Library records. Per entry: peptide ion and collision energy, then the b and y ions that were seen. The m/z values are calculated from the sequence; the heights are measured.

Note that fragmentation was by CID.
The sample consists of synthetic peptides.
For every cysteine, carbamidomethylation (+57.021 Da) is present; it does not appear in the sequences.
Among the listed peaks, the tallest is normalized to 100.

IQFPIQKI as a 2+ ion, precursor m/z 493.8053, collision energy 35
242.150 41 b_2
251.173 1 y_4^2+
260.197 8 y_2
373.234 1 y_6^2+
388.255 3 y_3
389.218 20 b_3
428.258 11 b_7^2+
437.263 13 y_7^2+
501.340 1 y_4
598.392 33 y_5
599.355 13 b_5
727.414 16 b_6
745.461 100 y_6
855.509 3 b_7
873.519 2 y_7

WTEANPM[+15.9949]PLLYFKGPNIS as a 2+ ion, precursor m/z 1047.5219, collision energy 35
333.177 1 y_3
417.177 5 b_3
430.230 6 y_4
487.251 13 y_5
488.214 7 b_4
576.327 1 y_10^2+
602.257 21 b_5
615.346 39 y_6
624.853 1 y_11^2+
698.371 4 y_12^2+
699.310 4 b_6
746.897 30 y_13^2+
762.414 55 y_7
803.919 16 y_14^2+
804.400 12 b_13^2+
839.437 8 y_15^2+
846.345 27 b_7
881.437 5 b_15^2+
903.958 17 y_16^2+
925.478 97 y_8
938.459 14 b_16^2+
943.398 5 b_8
954.482 18 y_17^2+
995.001 76 b_17^2+
1038.562 30 y_9
1056.482 4 b_9
1151.646 12 y_10
1169.566 42 b_10
1248.699 68 y_11
1332.629 22 b_11
1395.734 5 y_12
1479.698 15 b_12
1492.787 100 y_13
1606.830 17 y_14
1607.793 25 b_13
1664.814 7 b_14
1677.867 3 y_15
1806.909 1 y_16

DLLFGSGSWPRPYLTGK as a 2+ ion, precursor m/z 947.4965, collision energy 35
305.182 6 y_3
342.202 12 b_3
418.266 6 y_4
466.272 1 y_8^2+
489.271 4 b_4
546.292 5 b_5
559.311 1 y_9^2+
581.329 1 y_5
602.827 1 y_10^2+
631.338 3 y_11^2+
633.324 3 b_6
657.336 1 b_12^2+
674.854 5 y_12^2+
678.382 27 y_6
690.346 4 b_7
703.365 35 y_13^2+
738.867 1 b_13^2+
776.899 78 y_14^2+
777.378 78 b_8
795.409 1 b_14^2+
833.441 59 y_15^2+
834.483 21 y_7
845.933 2 b_15^2+
874.444 3 b_16^2+
889.983 67 y_16^2+
931.536 100 y_8
963.457 2 b_9
1060.510 1 b_10
1117.615 37 y_9
1204.647 17 y_10
1216.611 28 b_11
1261.669 27 y_11
1313.664 2 b_12
1348.701 14 y_12
1405.722 48 y_13
1476.727 4 b_13
1552.791 20 y_14
1589.811 11 b_14
1665.875 2 y_15
1690.859 8 b_15
1747.880 4 b_16
1778.959 1 y_16

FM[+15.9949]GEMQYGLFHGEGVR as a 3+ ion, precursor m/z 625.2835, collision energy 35
259.140 1 y_5^2+
274.187 1 y_2
295.111 7 b_2
327.670 2 y_6^2+
331.209 2 y_3
352.133 2 b_3
401.204 4 y_7^2+
457.746 2 y_8^2+
460.251 1 y_4
481.175 4 b_4
486.257 9 y_9^2+
517.273 6 y_5
567.788 10 y_10^2+
612.216 1 b_5
631.817 1 y_11^2+
654.332 5 y_6
679.289 2 b_11^2+
697.338 22 y_12^2+
707.800 1 b_12^2+
740.274 2 b_6
761.859 7 y_13^2+
772.321 2 b_13^2+
790.370 100 y_14^2+
800.832 1 b_14^2+
801.400 4 y_7
850.366 1 b_15^2+
863.887 10 y_15^2+
903.338 1 b_7
914.484 1 y_8
960.359 1 b_8
971.506 3 y_9
1073.443 1 b_9
1134.569 1 y_10
1220.511 1 b_10

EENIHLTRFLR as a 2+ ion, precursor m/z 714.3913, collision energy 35
259.092 5 b_2
288.203 7 y_2
312.143 6 b_5^2+
368.685 3 b_6^2+
373.135 9 b_3
403.256 2 y_6^2+
419.209 2 b_7^2+
435.271 8 y_3
471.785 7 y_7^2+
486.219 12 b_4
497.259 1 b_8^2+
528.327 19 y_8^2+
585.349 100 y_9^2+
591.373 8 y_4
623.278 19 b_5
627.336 16 b_10^2+
692.420 81 y_5
736.362 9 b_6
805.504 9 y_6
837.410 4 b_7
942.563 9 y_7
993.511 6 b_8
1055.647 7 y_8
1140.580 8 b_9
1169.690 4 y_9
1253.664 35 b_10

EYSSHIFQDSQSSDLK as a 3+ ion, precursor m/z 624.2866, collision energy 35
260.197 11 y_2
275.148 2 y_5^2+
293.113 3 b_2
302.622 1 b_5^2+
359.164 1 b_6^2+
375.224 9 y_3
382.693 11 y_7^2+
440.206 4 y_8^2+
462.256 19 y_4
496.727 6 b_8^2+
504.236 26 y_9^2+
549.288 100 y_5
554.241 3 b_9^2+
577.770 11 y_10^2+
597.757 23 b_10^2+
604.236 1 b_5
661.786 9 b_11^2+
677.346 51 y_6
702.841 5 y_12^2+
705.302 3 b_12^2+
717.320 3 b_6
746.357 3 y_13^2+
764.378 17 y_7
789.873 21 y_14^2+
806.332 12 b_14^2+
862.874 11 b_15^2+
864.389 4 b_7
871.405 1 y_15^2+
879.405 30 y_8
992.447 1 b_8
1007.464 8 y_9
1107.474 1 b_9
1154.532 1 y_10
1194.506 1 b_10
1322.565 1 b_11

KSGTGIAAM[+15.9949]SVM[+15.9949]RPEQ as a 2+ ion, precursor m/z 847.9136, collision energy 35
273.156 1 b_3
276.119 1 y_2
373.172 6 y_3
374.203 1 b_4
417.213 1 b_9^2+
431.225 1 b_5
505.226 1 y_8^2+
510.263 1 b_11^2+
529.273 8 y_4
544.309 6 b_6
576.263 1 y_10^2+
583.781 1 b_12^2+
615.346 5 b_7
632.805 1 y_11^2+
661.831 3 b_13^2+
676.308 7 y_5
686.383 5 b_8
710.358 1 b_14^2+
711.839 1 y_13^2+
740.350 3 y_14^2+
774.879 39 b_15^2+
775.377 39 y_6
783.866 100 y_15^2+
833.419 2 b_9
862.409 8 y_7
920.451 1 b_10
1009.444 6 y_8
1019.519 3 b_11
1080.481 12 y_9
1151.518 15 y_10
1166.554 2 b_12
1264.602 1 y_11
1321.624 3 y_12
1322.656 5 b_13
1422.672 1 y_13
1479.693 2 y_14
1548.751 1 b_15
1566.725 2 y_15

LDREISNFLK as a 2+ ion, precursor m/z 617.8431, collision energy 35
229.118 1 b_2
260.197 10 y_2
314.177 2 b_5^2+
361.216 1 y_6^2+
385.219 5 b_3
407.265 7 y_3
425.737 5 y_7^2+
488.248 12 b_8^2+
503.788 100 y_8^2+
514.262 8 b_4
521.308 5 y_4
544.790 7 b_9^2+
561.301 8 y_9^2+
627.346 9 b_5
714.378 6 b_6
721.424 7 y_6
828.421 24 b_7
850.467 9 y_7
975.489 60 b_8
1006.568 2 y_8
1088.573 73 b_9

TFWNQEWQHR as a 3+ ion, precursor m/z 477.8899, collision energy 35
156.593 1 y_2^2+
175.119 1 y_1
249.123 14 b_2
312.178 1 y_2
313.662 1 y_4^2+
378.183 1 y_5^2+
435.203 1 b_3
440.236 1 y_3
442.212 1 y_6^2+
499.234 8 y_7^2+
549.246 1 b_4
592.273 100 y_8^2+
626.316 1 y_4
629.275 1 b_9^2+
665.807 7 y_9^2+
677.304 1 b_5
755.358 1 y_5
806.347 1 b_6
883.417 1 y_6
992.426 1 b_7
997.460 1 y_7

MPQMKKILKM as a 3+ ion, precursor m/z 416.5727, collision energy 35
150.058 2 y_1
196.122 1 y_3^2+
229.101 1 b_2
252.664 1 y_4^2+
278.153 1 y_2
308.651 1 b_5^2+
316.712 3 y_5^2+
357.159 1 b_3
391.237 3 y_3
429.240 1 b_7^2+
446.280 1 y_7^2+
485.782 1 b_8^2+
488.200 1 b_4
504.321 2 y_4
510.309 4 y_8^2+
549.830 16 b_9^2+
558.835 100 y_9^2+
616.295 1 b_5
632.416 1 y_5
744.390 1 b_6
760.511 1 y_6
857.474 1 b_7
891.552 1 y_7
970.558 1 b_8
1019.610 1 y_8

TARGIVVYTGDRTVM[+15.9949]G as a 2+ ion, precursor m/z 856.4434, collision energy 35
322.143 3 y_3
329.193 7 b_3
386.215 2 b_4
423.191 3 y_4
426.698 2 y_8^2+
481.277 1 b_9^2+
499.299 5 b_5
508.229 1 y_9^2+
567.301 3 b_11^2+
579.292 46 y_5
598.367 7 b_6
607.298 1 y_11^2+
645.352 20 b_12^2+
692.350 6 y_13^2+
694.319 7 y_6
695.875 9 b_13^2+
697.436 15 b_7
745.410 17 b_14^2+
751.340 10 y_7
770.401 12 y_14^2+
805.920 9 y_15^2+
818.927 29 b_15^2+
860.499 5 b_8
961.547 10 b_9
1015.451 16 y_9
1018.568 4 b_10
1114.520 11 y_10
1133.595 100 b_11
1213.588 13 y_11
1326.672 2 y_12
1383.694 17 y_13
1539.795 1 y_14

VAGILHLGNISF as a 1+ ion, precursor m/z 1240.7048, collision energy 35
366.202 1 y_3
454.302 1 b_5
480.245 1 y_4
537.267 1 y_5
591.361 19 b_6
650.351 2 y_6
704.445 36 b_7
761.467 8 b_8
787.410 22 y_7
875.510 32 b_9
900.494 11 y_8
988.594 100 b_10
1013.578 2 y_9
1070.599 13 y_10
1075.626 26 b_11
1141.636 1 y_11

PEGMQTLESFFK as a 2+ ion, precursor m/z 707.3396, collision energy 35
227.103 13 b_2
284.124 18 b_3
294.181 9 y_2
415.165 9 b_4
441.250 7 y_3
500.261 1 y_8^2+
528.282 42 y_4
543.223 13 b_5
565.781 1 y_9^2+
594.292 3 y_10^2+
644.271 4 b_6
657.324 29 y_5
757.355 7 b_7
770.408 23 y_6
871.456 52 y_7
886.398 13 b_8
973.430 5 b_9
999.515 45 y_8
1120.498 8 b_10
1130.555 12 y_9
1187.577 100 y_10
1267.566 7 b_11
1316.619 15 y_11

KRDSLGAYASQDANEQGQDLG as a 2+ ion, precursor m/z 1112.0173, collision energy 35
400.230 4 b_3
432.209 1 y_4
487.262 1 b_4
489.230 1 y_5
525.272 2 b_10^2+
589.302 1 b_11^2+
600.346 6 b_5
617.289 4 y_6
646.815 1 b_12^2+
657.368 3 b_6
682.334 1 b_13^2+
728.405 11 b_7
739.355 2 b_14^2+
746.332 3 y_7
803.876 4 b_15^2+
860.374 3 y_8
867.906 12 b_16^2+
891.468 20 b_8
896.416 3 b_17^2+
931.412 9 y_9
960.446 13 b_18^2+
962.505 26 b_9
1017.959 100 b_19^2+
1046.438 3 y_10
1047.970 9 y_20^2+
1049.537 8 b_10
1074.501 29 b_20^2+
1174.497 2 y_11
1177.596 16 b_11
1261.529 5 y_12
1292.623 59 b_12
1332.566 5 y_13
1363.660 11 b_13
1477.703 9 b_14
1495.630 5 y_14
1566.667 1 y_15
1606.746 18 b_15
1623.688 4 y_16
1734.804 6 b_16
1736.772 1 y_17
1791.826 2 b_17
1823.804 6 y_18
1919.884 1 b_18
1938.831 1 y_19